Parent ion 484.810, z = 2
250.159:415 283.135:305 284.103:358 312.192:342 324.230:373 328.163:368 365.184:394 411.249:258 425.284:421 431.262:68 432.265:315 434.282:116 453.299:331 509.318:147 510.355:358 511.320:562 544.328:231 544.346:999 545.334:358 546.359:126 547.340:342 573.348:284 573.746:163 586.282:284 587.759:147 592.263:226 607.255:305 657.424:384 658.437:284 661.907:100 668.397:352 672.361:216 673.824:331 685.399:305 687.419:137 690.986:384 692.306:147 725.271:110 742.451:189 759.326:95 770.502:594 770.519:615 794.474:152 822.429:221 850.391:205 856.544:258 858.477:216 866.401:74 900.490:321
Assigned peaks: y4 = 431.262; y5 +L = 544.346; y6 +I = 657.424; y7 +L = 770.519; y8^2 +P = 434.282; b3 +TPL = 312.192; b4 +I = 425.284; int. PLI = 324.230
Leading candidate: TPLILINGK, probability 99%
Molecular formula: C45H81N11O12; Calculated mass: 967.6066 Da; Bonds covered: 5 of 8; Protein match: Outer membrane receptor proteins, mostly Fe transport (SAMN05444388_102258, A0A1M5IUG1)

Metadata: Derived from Flavobacterium johnsoniae. Experimental condition: medium: CYE medium. The sample was digested using trypsin. Spectra were acquired on timsTOF Pro.